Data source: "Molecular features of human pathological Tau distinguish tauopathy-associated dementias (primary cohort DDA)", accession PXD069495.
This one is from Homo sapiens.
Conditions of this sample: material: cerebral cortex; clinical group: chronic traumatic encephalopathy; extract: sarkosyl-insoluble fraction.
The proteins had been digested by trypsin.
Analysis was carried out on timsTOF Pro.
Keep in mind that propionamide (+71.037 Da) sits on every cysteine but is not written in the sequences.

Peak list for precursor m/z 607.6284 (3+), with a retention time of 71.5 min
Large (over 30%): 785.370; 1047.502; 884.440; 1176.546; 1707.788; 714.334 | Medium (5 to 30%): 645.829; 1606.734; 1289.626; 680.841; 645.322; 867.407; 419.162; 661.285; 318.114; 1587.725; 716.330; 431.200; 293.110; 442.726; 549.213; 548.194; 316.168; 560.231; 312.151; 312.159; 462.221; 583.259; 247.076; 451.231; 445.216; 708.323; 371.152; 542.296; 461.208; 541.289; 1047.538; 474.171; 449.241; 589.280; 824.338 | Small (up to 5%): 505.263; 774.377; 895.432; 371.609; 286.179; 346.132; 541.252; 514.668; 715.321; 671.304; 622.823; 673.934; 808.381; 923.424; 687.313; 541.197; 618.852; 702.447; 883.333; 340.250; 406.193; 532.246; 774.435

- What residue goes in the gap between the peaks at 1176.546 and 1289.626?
  The residue mass of leucine or isoleucine (L/I) is 113.084, which matches the gap of 113.080.

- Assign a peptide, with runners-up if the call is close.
  ITDMALEYVACDLHR (99%)

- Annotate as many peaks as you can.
  247.08 (int(DM)); 312.16 (b3-H2O); 316.17 (int(MAL)); 318.11 (int(DMA)); 419.16 (int(TDMA)); 442.73 (y7++); 461.21 (b4); 505.26 (int(LEYV)); 532.25 (b5); 645.32 (b6); 680.84 (y11++); 714.33 (y5); 774.38 (b7); 785.37 (y6); 867.41 (y7-NH3); 884.44 (y7); 1047.50 (y8); 1176.55 (y9); 1289.63 (y10); 1606.73 (y13); 1707.79 (y14)

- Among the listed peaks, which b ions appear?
  b4, b5, b6 and b7.

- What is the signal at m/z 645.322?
  You are looking at b6 at m/z 645.322, which corresponds to the first 6 residues (ITDMAL), charge 1+.